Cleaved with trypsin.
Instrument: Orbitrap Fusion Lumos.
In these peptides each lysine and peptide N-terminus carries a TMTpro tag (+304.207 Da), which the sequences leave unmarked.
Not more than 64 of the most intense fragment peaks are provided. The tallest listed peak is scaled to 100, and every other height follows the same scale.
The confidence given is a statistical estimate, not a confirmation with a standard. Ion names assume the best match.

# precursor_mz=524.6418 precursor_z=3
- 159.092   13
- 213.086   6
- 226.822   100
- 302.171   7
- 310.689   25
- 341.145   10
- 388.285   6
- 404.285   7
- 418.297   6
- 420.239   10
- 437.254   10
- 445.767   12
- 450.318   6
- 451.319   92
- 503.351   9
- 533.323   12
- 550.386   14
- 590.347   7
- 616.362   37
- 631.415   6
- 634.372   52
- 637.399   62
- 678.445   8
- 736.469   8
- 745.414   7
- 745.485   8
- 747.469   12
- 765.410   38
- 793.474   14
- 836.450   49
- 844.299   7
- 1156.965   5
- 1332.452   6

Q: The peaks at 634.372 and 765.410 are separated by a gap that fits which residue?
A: Observed difference: 131.038. Matching residue: methionine (M). Residue mass: 131.040.

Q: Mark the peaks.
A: 159.09 is immonium W, 310.69 is y2-NH3^2, 420.24 is b1, 451.32 is y1, 533.32 is b2, 616.36 is b3-H2O, 634.37 is b3, 637.40 is y2, 736.47 is y3, 765.41 is b4, 836.45 is b5

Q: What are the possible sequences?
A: DLTMAVWK
Assignment confidence: 99%

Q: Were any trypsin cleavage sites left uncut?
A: The peptide contains none.

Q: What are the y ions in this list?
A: y1, y2 and y3.

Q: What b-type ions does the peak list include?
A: b1, b2, b3, b4 and b5.

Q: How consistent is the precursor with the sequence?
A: Against the calculated m/z of 524.6419, the error is -0.2 ppm.